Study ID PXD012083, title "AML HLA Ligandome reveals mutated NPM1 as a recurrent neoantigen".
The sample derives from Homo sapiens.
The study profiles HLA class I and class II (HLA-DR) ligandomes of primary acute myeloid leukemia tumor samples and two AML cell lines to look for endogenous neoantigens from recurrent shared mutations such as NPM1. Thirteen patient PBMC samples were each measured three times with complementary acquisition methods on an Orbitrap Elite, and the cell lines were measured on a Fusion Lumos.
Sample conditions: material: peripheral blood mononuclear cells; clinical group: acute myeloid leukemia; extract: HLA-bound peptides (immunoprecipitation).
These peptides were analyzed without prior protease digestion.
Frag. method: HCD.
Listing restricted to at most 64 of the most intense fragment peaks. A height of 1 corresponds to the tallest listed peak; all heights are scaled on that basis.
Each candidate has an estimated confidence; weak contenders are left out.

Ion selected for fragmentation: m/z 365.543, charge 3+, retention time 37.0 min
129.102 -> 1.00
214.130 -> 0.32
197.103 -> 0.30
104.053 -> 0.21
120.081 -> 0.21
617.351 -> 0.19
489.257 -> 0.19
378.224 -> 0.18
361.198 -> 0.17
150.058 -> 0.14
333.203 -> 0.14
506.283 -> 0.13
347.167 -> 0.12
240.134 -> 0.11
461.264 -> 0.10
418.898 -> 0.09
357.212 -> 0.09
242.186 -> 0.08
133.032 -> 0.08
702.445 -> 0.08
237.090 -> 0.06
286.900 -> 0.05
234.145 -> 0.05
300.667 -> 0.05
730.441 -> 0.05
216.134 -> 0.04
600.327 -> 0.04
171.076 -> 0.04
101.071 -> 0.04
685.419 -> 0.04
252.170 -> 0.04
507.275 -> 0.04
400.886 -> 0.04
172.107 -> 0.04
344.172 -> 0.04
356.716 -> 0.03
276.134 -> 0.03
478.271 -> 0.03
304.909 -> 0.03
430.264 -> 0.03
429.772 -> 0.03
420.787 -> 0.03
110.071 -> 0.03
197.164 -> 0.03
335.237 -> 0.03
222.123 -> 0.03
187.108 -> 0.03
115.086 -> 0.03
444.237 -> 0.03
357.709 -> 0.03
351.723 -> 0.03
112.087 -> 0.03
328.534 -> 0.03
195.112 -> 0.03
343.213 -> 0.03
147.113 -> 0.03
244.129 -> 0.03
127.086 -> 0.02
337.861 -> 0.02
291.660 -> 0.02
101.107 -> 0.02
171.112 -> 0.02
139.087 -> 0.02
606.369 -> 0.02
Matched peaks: immonium Q at 101.071, immonium K at 101.107, immonium M at 104.053, immonium R-NH3 at 112.087, immonium F at 120.081, y1 at 150.058, b2-NH3 at 197.103, b2 at 214.130, internal KS at 216.134, y2 at 237.090, internal KI at 242.186, internal FQ at 276.134, b5-NH3++ at 300.667, a3 at 333.203, b3-NH3 at 344.172, b6-H2O++ at 356.716, b6-NH3++ at 357.212, b3 at 361.198, b7++ at 429.772, a4 at 461.264, y4 at 478.271, b4 at 489.257, b5-NH3 at 600.327, y5 at 606.369, b5 at 617.351, a6 at 702.445, b6 at 730.441
Possible peptides: {"GRFQKIKSM": "very strong, 99%"}
Modified residues: none | Elemental formula: C48H83N15O12S | Theoretical neutral mass: 1093.6066 Da | Backbone bonds with an ion: 7 of 8 | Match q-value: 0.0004 | Neutral mass: 1093.607 Da | Stretches of unproven order: G1-R2